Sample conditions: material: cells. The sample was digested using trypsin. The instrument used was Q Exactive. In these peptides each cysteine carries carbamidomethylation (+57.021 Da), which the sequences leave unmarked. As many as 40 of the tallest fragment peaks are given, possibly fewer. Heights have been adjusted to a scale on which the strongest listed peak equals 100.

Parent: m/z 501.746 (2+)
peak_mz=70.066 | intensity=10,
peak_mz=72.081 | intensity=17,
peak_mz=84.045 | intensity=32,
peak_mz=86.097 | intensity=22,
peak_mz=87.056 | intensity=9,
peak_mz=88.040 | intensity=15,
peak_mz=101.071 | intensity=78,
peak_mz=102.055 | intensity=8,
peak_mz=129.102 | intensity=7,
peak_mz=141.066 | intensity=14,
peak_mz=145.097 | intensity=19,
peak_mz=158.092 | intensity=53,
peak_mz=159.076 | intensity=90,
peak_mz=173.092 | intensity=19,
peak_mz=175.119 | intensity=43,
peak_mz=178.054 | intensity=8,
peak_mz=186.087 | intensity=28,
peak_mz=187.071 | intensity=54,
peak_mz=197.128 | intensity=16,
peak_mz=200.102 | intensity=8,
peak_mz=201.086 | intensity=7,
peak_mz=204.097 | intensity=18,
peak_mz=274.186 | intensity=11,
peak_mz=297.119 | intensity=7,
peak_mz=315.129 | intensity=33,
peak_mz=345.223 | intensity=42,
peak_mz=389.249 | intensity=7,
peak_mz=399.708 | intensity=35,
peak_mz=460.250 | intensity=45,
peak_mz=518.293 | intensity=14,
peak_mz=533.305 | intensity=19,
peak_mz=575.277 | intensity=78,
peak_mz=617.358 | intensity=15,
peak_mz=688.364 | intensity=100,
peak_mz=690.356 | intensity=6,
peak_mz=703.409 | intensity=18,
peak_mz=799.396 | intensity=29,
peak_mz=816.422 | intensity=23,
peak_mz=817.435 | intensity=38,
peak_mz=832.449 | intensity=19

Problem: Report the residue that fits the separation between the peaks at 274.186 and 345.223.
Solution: A difference of 71.037 is observed; it matches alanine (A), residue mass 71.037.

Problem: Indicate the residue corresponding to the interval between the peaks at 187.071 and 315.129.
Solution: It works out to 128.058, which fits glutamine (Q) (residue mass 128.059).

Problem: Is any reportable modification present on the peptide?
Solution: No, none.

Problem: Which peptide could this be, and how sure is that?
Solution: DAQLDDAVR - 99%

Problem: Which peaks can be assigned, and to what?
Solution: y6 688.36, a2 159.08, y5 575.28, immonium Q 101.07, b2 187.07, y1-NH3 158.09, y4 460.25, y1 175.12, y3 345.22, y7-H2O++ 399.71, b3 315.13, immonium Q-NH3 84.05, y7-NH3 799.40, y7 816.42, immonium L/I 86.10, immonium V 72.08, a1 88.04, y2 274.19, int. AQ 200.10, b3-H2O 297.12

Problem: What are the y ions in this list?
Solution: y1, y2, y3, y4, y5, y6 and y7.

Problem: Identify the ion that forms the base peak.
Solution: Peak at m/z 688.364, assigned y6: the last 6 residues (LDDAVR), charge 1+.